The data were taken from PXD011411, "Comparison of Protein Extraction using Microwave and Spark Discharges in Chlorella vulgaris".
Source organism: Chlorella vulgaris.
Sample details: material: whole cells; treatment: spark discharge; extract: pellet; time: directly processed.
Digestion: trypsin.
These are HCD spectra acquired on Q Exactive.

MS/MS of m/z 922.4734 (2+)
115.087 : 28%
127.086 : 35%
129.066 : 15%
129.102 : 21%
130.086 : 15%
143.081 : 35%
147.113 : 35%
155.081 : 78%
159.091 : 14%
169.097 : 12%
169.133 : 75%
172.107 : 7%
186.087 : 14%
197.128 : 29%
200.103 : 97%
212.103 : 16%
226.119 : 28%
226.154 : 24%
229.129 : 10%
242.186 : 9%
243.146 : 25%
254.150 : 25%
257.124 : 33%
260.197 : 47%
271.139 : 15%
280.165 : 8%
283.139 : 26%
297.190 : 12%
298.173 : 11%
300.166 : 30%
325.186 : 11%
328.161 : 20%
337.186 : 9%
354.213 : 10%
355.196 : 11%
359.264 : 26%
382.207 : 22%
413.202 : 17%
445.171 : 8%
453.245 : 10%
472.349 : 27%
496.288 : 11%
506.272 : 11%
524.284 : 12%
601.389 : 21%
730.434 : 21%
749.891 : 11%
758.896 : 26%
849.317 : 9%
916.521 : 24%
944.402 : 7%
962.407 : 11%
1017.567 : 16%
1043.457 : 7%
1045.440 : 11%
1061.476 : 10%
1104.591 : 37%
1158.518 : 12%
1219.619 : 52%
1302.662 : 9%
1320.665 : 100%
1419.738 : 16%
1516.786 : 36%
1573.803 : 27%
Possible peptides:
1. AAGAGPVTDSTWEELVLK (prob. 99%)
Modifications: none | Chemical formula: C82H130N20O28 | Matched intensity: 87% | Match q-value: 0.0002 | Protein match: Thioredoxin domain-containing protein (D9Q98_004312, A0A9D4TS18) | Precursor neutral mass: 1842.932 Da
Interpreted peaks: 1320.665 = y11; 200.103 = b3; 155.081 = internal GP; 169.133 = internal PV-CO; 1219.619 = y10; 260.197 = y2; 1104.591 = y9; 1516.786 = y13; 143.081 = b2; 127.086 = internal GP-CO; 147.113 = y1; 257.124 = internal AGAG; 300.166 = a5; 197.128 = internal PV; 226.119 = internal AGP; 115.087 = a2; 472.349 = y4; 1573.803 = y14; 758.896 = y13++; 359.264 = y3; 283.139 = internal GAGP; 243.146 = a4; 254.150 = internal GPV; 916.521 = y7; 601.389 = y5; 129.102 = y1-H2O; 730.434 = y6; 328.161 = b5; 413.202 = internal PVTD; 1017.567 = y8; 1419.738 = y12; 130.086 = y1-NH3; 271.139 = b4; 129.066 = internal AG; 159.091 = immonium W; 186.087 = internal GAG; 524.284 = b7; 325.186 = internal AGPV; 506.272 = b7-H2O; 496.288 = a7; 355.196 = internal GPVT; 298.173 = internal PVT; 749.891 = y13-H2O++; 242.186 = y2-H2O; 1302.662 = y11-H2O; 445.171 = internal WEE; 280.165 = internal PVT-H2O; 172.107 = a3